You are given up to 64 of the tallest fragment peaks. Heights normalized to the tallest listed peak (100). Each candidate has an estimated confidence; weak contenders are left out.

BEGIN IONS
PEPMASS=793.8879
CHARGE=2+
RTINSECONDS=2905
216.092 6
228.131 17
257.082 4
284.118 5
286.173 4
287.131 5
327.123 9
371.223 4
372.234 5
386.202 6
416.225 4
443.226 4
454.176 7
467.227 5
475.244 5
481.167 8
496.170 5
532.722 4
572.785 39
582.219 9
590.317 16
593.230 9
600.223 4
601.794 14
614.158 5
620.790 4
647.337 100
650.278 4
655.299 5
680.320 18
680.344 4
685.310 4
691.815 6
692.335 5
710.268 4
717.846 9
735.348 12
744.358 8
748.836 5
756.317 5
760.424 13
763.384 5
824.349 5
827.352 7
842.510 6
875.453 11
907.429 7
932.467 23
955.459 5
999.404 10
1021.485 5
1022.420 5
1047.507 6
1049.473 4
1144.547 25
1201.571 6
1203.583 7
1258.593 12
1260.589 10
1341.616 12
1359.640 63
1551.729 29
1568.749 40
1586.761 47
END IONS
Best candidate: VQTGGPDGDLGSNEIK
Match confidence: high
Modified residues: none | Molecular formula: C65H107N19O27 | Calculated mass: 1585.7584 Da | Backbone bonds with an ion: 11 of 15 | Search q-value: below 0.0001 | Taxon: Schizosaccharomyces pombe | Observed mass: 1585.761 Da | Order not shown by the fragments: S12-K16
Fragment assignments: 228.13 (b_2); 371.22 (y_3-H2O); 386.20 (b_4); 443.23 (b_5); 572.79 (y_11^2); 590.32 (y_5); 620.79 (y_13-H2O^2); 647.34 (y_6); 655.30 (b_7); 680.32 (y_14^2); 735.35 (y_15-H2O^2); 744.36 (y_15^2); 760.42 (y_7); 827.35 (b_9); 875.45 (y_8); 932.47 (y_9); 1047.51 (y_10); 1144.55 (y_11); 1201.57 (y_12); 1258.59 (y_13); 1341.62 (y_14-H2O); 1359.64 (y_14); 1586.76 (p)

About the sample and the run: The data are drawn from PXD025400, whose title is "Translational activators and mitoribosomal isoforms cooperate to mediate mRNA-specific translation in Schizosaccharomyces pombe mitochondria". The sample originates from Schizosaccharomyces pombe 927. Sample details: material: mitochondria; extract: anti-cMyc immunoprecipitate. Digestion enzyme: trypsin. The peptides were measured on timsTOF Pro.